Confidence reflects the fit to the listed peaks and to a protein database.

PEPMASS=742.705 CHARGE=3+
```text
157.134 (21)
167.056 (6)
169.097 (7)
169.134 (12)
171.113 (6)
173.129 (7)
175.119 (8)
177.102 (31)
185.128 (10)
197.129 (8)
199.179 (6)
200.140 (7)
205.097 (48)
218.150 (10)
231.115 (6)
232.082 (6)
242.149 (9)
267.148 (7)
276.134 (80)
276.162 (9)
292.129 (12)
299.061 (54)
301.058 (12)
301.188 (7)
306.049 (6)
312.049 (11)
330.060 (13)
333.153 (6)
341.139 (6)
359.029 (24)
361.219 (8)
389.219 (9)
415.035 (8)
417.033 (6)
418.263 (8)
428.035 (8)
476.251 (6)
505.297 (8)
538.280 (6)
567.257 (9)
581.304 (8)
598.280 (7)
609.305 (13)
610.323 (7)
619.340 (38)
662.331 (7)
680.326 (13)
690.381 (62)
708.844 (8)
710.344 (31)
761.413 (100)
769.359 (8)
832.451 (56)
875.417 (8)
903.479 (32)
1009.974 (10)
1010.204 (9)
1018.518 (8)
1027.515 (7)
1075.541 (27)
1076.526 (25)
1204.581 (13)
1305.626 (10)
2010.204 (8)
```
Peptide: GFAIGYALQTEGDAAAANSSLAK [99%]
PTMs: none; Elemental formula: C97H152N26O34; Share of listed intensity explained: 64%; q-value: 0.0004; From protein: Peptidase, M16 family (CCNA_03699, A0A0H3CC94); Residues: 405-427; Precursor neutral mass: 2225.093 Da; Order not fixed by the main ion series: G1-F2, G5-Y6, A7-Q9, S20-L21, A22-K23
Interpreted peaks:
218.150 → y2 +AK
418.263 → y4 +SL
505.297 → y5 +S
619.340 → y6 +N
690.381 → y7 +A
761.413 → y8 +A
832.451 → y9 +A
903.479 → y10 +A
1018.518 → y11 +D
1075.541 → y12 +G
1204.581 → y13 +E
1305.626 → y14 +T
205.097 → b2 +GF
276.134 → b3 +A
389.219 → b4 +I
609.305 → b6 +GY
200.140 → y2-H2O
1076.526 → y22-NH3^2
662.331 → b7-H2O
177.102 → a2
581.304 → a6
157.134 → int(AI-CO)
171.113 → int(IG)
185.128 → int(AI)
242.149 → int(LQ)
292.129 → int(GYA)
476.251 → int(YALQ)

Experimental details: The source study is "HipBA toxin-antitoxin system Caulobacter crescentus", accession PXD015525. Sample: Caulobacter vibrioides NA1000. Recorded for this sample: strain: NA1000; material: cells; genotype: wild type; time: exponential phase; medium: PYE; extract: SCX fraction, IMAC phosphopeptide enrichment. Digest: trypsin. MS instrument: Q Exactive | fragmentation: HCD.